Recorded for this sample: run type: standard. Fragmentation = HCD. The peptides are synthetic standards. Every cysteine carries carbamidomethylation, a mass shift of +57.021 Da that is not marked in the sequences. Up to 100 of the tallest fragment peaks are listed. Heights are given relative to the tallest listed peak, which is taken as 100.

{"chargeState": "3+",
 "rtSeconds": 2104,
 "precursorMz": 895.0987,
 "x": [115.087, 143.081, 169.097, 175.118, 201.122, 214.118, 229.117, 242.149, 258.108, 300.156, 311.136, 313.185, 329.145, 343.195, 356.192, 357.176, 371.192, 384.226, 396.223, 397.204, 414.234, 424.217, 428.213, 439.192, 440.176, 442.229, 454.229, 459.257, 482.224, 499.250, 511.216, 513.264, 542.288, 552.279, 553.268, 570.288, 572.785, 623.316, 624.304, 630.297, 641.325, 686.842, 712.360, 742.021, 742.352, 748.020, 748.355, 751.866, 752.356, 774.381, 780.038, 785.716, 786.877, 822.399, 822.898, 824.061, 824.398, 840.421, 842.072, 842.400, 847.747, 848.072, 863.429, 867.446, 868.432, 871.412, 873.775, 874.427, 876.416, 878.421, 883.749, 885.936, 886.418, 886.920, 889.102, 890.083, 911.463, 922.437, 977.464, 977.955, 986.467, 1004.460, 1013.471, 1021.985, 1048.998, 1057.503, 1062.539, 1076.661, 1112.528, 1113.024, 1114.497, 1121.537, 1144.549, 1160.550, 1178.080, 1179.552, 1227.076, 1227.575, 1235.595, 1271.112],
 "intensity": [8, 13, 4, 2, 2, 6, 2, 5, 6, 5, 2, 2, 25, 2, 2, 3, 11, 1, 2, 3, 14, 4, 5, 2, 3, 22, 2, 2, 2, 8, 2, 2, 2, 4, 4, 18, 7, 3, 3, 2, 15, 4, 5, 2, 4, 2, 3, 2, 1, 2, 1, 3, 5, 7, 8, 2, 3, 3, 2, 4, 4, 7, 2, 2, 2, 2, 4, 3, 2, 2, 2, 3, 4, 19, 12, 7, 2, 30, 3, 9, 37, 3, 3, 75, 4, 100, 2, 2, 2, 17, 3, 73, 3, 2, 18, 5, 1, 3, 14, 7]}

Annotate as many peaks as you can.
- y(1), 175.12
- y(8), 1144.55
- y(8)²⁺, 572.79
- y(9)²⁺, 630.30
- y(10)²⁺, 686.84
- y(12)²⁺, 786.88
- y(13)²⁺, 822.40
- y(14)²⁺, 886.92
- y(15)²⁺, 922.44
- y(16)²⁺, 986.47
- y(17)²⁺, 1021.99
- y(18)²⁺, 1057.50
- y(19)²⁺, 1121.54
- y(20)²⁺, 1178.08
- y(21)²⁺, 1235.60
- y(21)³⁺, 824.06
- y(22)²⁺, 1271.11
- b(2), 143.08
- b(3), 214.12
- b(4), 329.15
- b(5), 442.23
- b(6), 570.29
- b(7), 641.33
- b(8), 712.36
- b(9), 840.42
- b(10), 911.46
- y(6)-NH3, 871.41
- y(11)-H2O²⁺, 742.35
- y(16)-H2O²⁺, 977.46
- y(16)-NH3²⁺, 977.96
- y(17)-NH3²⁺, 1013.47
- y(18)-NH3²⁺, 1049.00
- y(19)-H2O²⁺, 1112.53
- y(19)-NH3²⁺, 1113.02
- y(21)-NH3²⁺, 1227.08
- b(4)-H2O, 311.14
- b(5)-H2O, 424.22
- b(6)-H2O, 552.28
- b(6)-NH3, 553.27
- b(7)-H2O, 623.32
- b(7)-NH3, 624.30
- a(2), 115.09
- a(5), 414.23
- precursor-H2O³⁺, 889.10
- int(DL-CO), 201.12
- int(DL), 229.12
- int(LQ), 242.15
- int(QE), 258.11
- int(ADL), 300.16
- int(LQA), 313.19
- int(DLQ), 357.18
- int(AADL), 371.19
- int(LQAA), 384.23
- int(ADLQ), 428.21
- y(13)²⁺ iso1, 822.90
- y(21)³⁺ iso1, 824.40
- y(21)-NH3²⁺ iso1, 1227.58

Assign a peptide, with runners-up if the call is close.
AAADLQAAQAEAAELDQQERQHYR
P(correct): 0.99
Alternative assignments: none in contention